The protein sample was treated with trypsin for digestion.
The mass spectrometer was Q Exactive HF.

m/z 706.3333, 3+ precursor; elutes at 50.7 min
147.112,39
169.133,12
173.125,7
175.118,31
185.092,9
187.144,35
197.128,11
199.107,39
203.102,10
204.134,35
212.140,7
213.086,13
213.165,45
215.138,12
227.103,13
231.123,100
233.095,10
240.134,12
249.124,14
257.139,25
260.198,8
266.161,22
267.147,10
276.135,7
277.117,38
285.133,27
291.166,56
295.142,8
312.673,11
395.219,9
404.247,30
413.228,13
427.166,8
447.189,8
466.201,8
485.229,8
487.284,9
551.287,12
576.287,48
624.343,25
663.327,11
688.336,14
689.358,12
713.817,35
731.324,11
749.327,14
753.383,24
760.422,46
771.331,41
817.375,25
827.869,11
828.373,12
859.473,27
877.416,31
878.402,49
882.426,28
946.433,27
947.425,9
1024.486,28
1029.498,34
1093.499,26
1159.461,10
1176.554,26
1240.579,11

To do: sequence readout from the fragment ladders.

The precursor sits at m/z 706.3333 with charge 3+, so the neutral mass is 2115.978 Da.

The y series goes from the C-terminus, and its starting value is water plus a proton (19.018):
y1 147.112: +128.094 = K
y2 204.134: +57.022 = G
y3 291.166: +87.032 = S
y4 404.247: +113.081 = L/I
y5 551.287: +147.040 = M(+15.99)
y6 688.336: +137.049 = H
y7 817.375: +129.039 = E
y8 946.433: +129.058 = E
y9 1093.499: +147.066 = F
y10 1240.579: +147.080 = F
MH+ minus the last y ion: 876.41 = residues left unassigned

b ions: N-terminus first, starting mass one proton (1.007):
b2 266.161: +265.154 = a mass that would fit H + K
b3 413.228: +147.067 = F
b? 877.416: +464.188 = residues left unassigned
b? 1024.486: +147.070 = F

Result: (265.154 Da)F(464.188 Da)FFEEHM[Oxidation]LSGK, incomplete where a mass is shown. Each L may be isoleucine.

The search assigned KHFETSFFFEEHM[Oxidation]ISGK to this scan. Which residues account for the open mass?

265.154: KH, 265.154 by calculation
464.188: ETSF, 464.191 by calculation
Total: 2115.972 Da calculated, 2115.978 Da from the precursor.

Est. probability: 0.99
Assigned peaks:
147.11,y1
204.13,y2
266.16,b2
291.17,y3
395.22,b3-H2O
404.25,y4
413.23,b3
487.28,y5-CH4SO
551.29,y5
624.34,y6-CH4SO
688.34,y6
753.38,y7-CH4SO
817.38,y7
877.42,b7
882.43,y8-CH4SO
946.43,y8
1024.49,b8
1029.50,y9-CH4SO
1093.50,y9
1240.58,y10